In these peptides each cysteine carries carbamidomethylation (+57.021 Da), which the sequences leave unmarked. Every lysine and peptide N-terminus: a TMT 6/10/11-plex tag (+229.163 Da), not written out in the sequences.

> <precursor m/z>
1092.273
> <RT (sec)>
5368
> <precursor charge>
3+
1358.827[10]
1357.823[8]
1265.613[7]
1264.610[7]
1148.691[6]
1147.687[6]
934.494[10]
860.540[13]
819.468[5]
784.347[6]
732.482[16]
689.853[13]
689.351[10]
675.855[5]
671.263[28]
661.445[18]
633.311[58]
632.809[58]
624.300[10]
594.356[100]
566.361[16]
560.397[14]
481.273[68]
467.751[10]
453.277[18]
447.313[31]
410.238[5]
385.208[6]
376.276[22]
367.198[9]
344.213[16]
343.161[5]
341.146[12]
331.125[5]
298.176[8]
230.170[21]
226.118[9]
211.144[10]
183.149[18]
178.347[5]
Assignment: NHLPQDSQDLVLGGDVPISSIQATIAK (99%)
Chemical formula: C138[13C]8H242N36[15N]2O46
Calculated mass: 3273.7975 Da
Bonds covered: 15 of 26
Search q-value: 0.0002
Residues whose order the peaks leave open: P4-Q5, S7-D9, V11-V16, P17-I18, S19-I21
Annotation:
mz,ion
183.149,LP-CO internal
211.144,LP internal
226.118,PQ internal
230.170,tag ion
298.176,PIS internal
331.125,QDS internal
341.146,PQD internal
343.161,LGGD internal
344.213,b1
376.276,y1
385.208,PISS internal
410.238,b5(2+)
447.313,y2
453.277,a2
467.751,b6(2+)
481.273,b2
560.397,y3
566.361,a3
594.356,b3
624.300,b9-NH3(2+)
632.809,b9(2+)
633.311,b9(2+) M+1
661.445,y4
671.263,PQDSQD internal
689.351,b10(2+)
689.853,b10(2+) M+1
732.482,y5
819.468,b5
860.540,y6
934.494,b6
1147.687,y9
1148.691,y9 M+1
1264.610,b9
1265.613,b9 M+1
1357.823,y11
1358.827,y11 M+1

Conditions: Species listed for the study: Homo sapiens and Mus musculus. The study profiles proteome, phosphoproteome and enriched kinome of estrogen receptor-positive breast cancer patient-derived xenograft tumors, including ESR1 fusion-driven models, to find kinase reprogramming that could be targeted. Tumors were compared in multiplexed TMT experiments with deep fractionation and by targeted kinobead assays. The sample: material: patient-derived xenograft tumor; clinical group: ER-positive breast cancer; fraction: 04. Proteolytic enzyme: trypsin. Setup: LTQ Orbitrap, HCD.